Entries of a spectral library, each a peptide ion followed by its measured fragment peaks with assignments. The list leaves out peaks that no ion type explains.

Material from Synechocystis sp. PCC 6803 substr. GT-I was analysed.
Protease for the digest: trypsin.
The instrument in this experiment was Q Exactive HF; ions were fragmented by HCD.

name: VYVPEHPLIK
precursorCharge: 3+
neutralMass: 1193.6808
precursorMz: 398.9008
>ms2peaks
(833.488,40%) y7
(736.435,12%) y6
(718.425,1%) y6-H2O
(687.382,14%) int PEHPLI
(607.393,21%) y5
(574.299,12%) int PEHPL
(470.334,28%) y4
(466.783,8%) y8²⁺
(461.288,1%) int HPLI
(417.248,91%) y7²⁺
(408.242,2%) y7-H2O²⁺
(373.281,3%) y3
(364.162,12%) int PEH
(346.151,1%) int PEH-H2O
(324.229,1%) int PLI
(267.109,1%) int EH
(263.139,36%) b2
(260.197,10%) y2
(235.671,2%) y4²⁺
(235.144,100%) a2
(227.103,11%) int PE
(211.145,6%) int PL
(199.108,11%) int PE-CO
(197.129,3%) int VP
(169.134,3%) int VP-CO
(147.113,19%) y1
(136.076,88%) Imm-Y
(130.086,12%) y1-NH3
(129.102,10%) y1-H2O
(110.072,15%) Imm-H
(86.097,8%) Imm-L/I
(84.081,7%) Imm-K-NH3
END
Match confidence: high, 99%

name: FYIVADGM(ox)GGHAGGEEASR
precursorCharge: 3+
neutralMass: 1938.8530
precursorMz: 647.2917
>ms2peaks
(1027.453,17%) b10
(970.431,4%) b9
(913.414,11%) b8
(815.366,26%) y17²⁺
(783.370,17%) y17-CH4SO²⁺
(776.355,27%) y8
(758.827,50%) y16²⁺
(749.819,3%) y16-H2O²⁺
(726.827,22%) y16-CH4SO²⁺
(709.291,54%) y15²⁺
(705.317,27%) y7
(700.284,7%) y15-H2O²⁺
(677.293,35%) y15-CH4SO²⁺
(673.772,21%) y14²⁺
(641.773,10%) y14-CH4SO²⁺
(616.260,21%) y13²⁺
(587.751,2%) y12²⁺
(584.261,9%) y13-CH4SO²⁺
(514.231,8%) y11²⁺
(462.232,3%) y4
(457.208,2%) y9²⁺
(424.224,14%) b3
(376.225,2%) int YIV
(333.188,7%) y3
(311.139,79%) b2
(283.144,100%) a2
(277.154,4%) int YI
(262.152,2%) y2
(249.160,6%) int YI-CO
(244.093,2%) int ADG
(213.160,10%) int IV
(185.165,14%) int IV-CO
(175.119,6%) y1
(136.076,46%) Imm-Y
END
Match confidence: high, 99%